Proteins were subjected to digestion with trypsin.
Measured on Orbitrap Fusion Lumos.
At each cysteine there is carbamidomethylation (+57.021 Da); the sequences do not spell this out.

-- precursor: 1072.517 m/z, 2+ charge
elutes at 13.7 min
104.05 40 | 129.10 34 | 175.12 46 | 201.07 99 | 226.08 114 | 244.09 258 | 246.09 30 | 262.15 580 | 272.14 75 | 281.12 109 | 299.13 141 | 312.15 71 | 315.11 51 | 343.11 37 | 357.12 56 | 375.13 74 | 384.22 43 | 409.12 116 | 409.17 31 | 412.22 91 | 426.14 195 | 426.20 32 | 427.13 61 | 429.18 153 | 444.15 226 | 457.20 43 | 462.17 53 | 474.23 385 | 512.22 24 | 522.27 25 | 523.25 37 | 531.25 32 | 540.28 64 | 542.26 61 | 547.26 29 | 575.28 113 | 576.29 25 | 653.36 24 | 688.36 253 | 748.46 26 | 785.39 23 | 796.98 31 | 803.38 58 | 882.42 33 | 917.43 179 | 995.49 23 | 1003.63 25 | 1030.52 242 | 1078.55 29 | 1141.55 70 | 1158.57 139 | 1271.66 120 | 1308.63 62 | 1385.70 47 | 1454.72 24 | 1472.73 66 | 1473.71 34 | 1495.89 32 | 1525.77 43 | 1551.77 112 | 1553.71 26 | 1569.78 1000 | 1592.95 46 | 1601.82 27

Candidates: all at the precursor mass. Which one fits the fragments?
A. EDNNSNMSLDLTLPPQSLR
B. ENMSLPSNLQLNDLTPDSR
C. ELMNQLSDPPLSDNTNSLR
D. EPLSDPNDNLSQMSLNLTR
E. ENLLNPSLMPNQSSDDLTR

B
A count of matched b and y ions gives 1 for A, 16 for B, 1 for C, 1 for D and 2 for E.

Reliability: 0.99
Labelled peaks:
104.05 → imm(M)
175.12 → y1
226.08 → b2-H2O
244.09 → b2
246.09 → int(NM)
262.15 → y2
281.12 → int(PSN-H2O)
299.13 → int(PSN)
357.12 → b3-H2O
375.13 → b3
412.22 → int(LPSN)
444.15 → b4-H2O
457.20 → y4-NH3
462.17 → b4
474.23 → y4
540.28 → int(PSNLQ)
575.28 → y5
653.36 → int(PSNLQL)
688.36 → y6
785.39 → y14^2
803.38 → y7
917.43 → y8
1030.52 → y9
1141.55 → y10-NH3
1158.57 → y10
1271.66 → y11
1385.70 → y12
1454.72 → y13-H2O
1472.73 → y13